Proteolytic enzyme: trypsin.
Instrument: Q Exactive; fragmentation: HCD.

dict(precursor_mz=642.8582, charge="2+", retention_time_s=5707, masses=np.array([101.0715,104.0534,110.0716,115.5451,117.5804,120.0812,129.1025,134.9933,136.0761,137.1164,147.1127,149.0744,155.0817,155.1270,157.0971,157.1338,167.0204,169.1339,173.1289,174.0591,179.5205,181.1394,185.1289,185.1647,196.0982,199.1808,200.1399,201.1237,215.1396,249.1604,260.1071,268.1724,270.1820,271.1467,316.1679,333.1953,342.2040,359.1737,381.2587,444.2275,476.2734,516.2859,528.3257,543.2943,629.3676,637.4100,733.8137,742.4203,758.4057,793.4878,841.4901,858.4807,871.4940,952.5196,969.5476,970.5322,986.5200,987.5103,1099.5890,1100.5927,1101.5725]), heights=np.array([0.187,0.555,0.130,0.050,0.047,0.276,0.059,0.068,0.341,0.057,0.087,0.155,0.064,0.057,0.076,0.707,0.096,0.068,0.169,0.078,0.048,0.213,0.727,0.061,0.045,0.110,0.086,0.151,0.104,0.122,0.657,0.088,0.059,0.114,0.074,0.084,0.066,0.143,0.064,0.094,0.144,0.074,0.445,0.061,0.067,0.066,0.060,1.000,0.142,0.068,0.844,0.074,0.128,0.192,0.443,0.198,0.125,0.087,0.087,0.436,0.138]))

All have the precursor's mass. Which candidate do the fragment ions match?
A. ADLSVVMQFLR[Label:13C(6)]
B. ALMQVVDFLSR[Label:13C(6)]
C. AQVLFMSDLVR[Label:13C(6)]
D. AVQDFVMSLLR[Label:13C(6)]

ALMQVVDFLSR[Label:13C(6)], choice B.

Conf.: 99%
Explained peaks: y1+ 181.14 | y2+ 268.17 | y3+ 381.26 | y4+ 528.33 | y6+ 742.42 | y7+ 841.49 | y8+ 969.55 | y9+ 1100.59 | b2+ 185.13 | b3+ 316.17 | b4+ 444.23 | b5+ 543.29 | y8-NH3+ 952.52 | y8-H2O++ 476.27 | a2+ 157.13 | int(LS-CO) 173.13 | int(LS) 201.12 | int(MQ) 260.11 | int(MQV) 359.17 | imm(Q) 101.07 | imm(M) 104.05 | imm(F) 120.08